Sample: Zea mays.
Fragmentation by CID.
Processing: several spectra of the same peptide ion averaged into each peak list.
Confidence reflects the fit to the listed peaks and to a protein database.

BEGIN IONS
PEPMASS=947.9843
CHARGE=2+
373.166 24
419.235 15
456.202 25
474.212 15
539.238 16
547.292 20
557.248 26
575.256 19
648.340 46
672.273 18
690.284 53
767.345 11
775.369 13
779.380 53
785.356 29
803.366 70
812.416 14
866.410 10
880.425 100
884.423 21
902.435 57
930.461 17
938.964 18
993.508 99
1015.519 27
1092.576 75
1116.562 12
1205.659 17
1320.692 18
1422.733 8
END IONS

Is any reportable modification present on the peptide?
Modifications to report: none.

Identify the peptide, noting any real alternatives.
DGVTTTDIVLTMTQMLR (secure)

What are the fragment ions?
880.425: y7, 993.508: y8, 1092.576: y9, 803.366: b8, 902.435: b9, 779.380: y6, 690.284: b7, 648.340: y5, 785.356: b8-H2O, 1015.519: b10, 557.248: b6-H2O, 456.202: b5-H2O, 373.166: b4, 884.423: b9-H2O, 547.292: y4, 575.256: b6, 1320.692: y11, 938.964: precursor-H2O++, 672.273: b7-H2O, 1205.659: y10, 419.235: y3, 474.212: b5, 812.416: y14++, 775.369: a8, 1116.562: b11

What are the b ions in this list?
b4, b5, b6, b7, b8, b9, b10 and b11.

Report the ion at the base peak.
m/z 880.425 represents y7, namely the last 7 residues (TMTQMLR), charge 1+.